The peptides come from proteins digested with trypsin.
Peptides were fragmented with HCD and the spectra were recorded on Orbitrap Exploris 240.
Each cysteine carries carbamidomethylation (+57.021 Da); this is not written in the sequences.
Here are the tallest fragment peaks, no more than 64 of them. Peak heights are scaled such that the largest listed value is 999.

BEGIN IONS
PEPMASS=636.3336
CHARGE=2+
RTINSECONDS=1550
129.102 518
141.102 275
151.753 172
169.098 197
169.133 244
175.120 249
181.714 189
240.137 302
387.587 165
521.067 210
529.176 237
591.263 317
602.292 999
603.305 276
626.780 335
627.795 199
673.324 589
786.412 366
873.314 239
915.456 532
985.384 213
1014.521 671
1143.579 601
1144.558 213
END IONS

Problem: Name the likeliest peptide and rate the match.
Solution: KEVELAPGASDR
P(correct): 0.99

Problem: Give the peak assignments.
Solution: 175.12 is y1 | 602.29 is y6 | 673.32 is y7 | 786.41 is y8 | 915.46 is y9 | 1014.52 is y10 | 1143.58 is y11 | 240.14 is b2-H2O | 141.10 is int(AP-CO) | 169.10 is int(AP)